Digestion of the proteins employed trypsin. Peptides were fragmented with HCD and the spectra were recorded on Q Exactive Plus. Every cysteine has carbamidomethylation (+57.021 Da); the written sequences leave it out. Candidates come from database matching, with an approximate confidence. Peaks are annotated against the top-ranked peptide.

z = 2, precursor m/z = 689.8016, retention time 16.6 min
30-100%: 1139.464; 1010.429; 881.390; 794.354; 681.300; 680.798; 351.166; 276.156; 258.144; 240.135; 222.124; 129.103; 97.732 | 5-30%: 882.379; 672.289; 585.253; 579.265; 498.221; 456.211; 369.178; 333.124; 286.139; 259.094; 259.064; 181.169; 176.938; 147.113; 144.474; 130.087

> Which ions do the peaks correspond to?
147.113: y1 +K | 276.156: y2 +E | 579.265: y5 +SSE | 794.354: y7 +SQ | 881.390: y8 +S | 1010.429: y9 +E | 1139.464: y10 +E | 240.135: b2 +(-17.03)-QK | 369.178: b3 +E | 498.221: b4 +E | 585.253: b5 +S | 672.289: b6 +S | 129.103: y1-H2O | 130.087: y1-NH3 | 258.144: y2-H2O | 222.124: b2-H2O | 351.166: b3-H2O | 680.798: parent-H2O 2+ | 259.094: EE internal | 681.300: parent-H2O 2+ isotope

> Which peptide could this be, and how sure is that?
(-17.03)-QKEESSQSSEEK
Match probability: 99%